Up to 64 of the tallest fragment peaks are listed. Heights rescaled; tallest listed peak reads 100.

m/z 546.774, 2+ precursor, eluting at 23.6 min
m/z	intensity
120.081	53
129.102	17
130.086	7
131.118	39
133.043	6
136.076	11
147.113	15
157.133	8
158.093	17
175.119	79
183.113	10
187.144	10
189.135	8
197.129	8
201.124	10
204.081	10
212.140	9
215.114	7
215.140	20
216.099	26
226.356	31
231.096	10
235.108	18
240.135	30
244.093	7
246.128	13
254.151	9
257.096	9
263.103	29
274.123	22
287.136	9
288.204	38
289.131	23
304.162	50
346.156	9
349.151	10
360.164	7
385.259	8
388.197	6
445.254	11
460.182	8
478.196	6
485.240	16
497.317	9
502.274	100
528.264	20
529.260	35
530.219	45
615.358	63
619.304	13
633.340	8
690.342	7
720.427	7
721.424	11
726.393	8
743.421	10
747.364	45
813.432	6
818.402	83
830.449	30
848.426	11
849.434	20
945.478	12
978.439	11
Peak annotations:
y_1 189.135
y_4 445.254
y_5 502.274
y_6 615.358
y_7 743.421
y_8 830.449
y_9 945.478
b_2 263.103
b_4 478.196
y_7-NH3 726.393
b_4-H2O 460.182
a_2 235.108
immonium F 120.081
First choice: FDSQLGGQAR(me) (0.60); else something unlisted (0.40)
Measured neutral mass: 1091.533 Da

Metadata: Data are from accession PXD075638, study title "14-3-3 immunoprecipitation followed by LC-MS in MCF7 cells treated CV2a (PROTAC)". Derived from Homo sapiens. Experimental condition: strain: MCF7; material: cells; extract: pan-14-3-3 immunoprecipitation. The protease here was trypsin. Spectra from Orbitrap Exploris 480, fragmentation method HCD.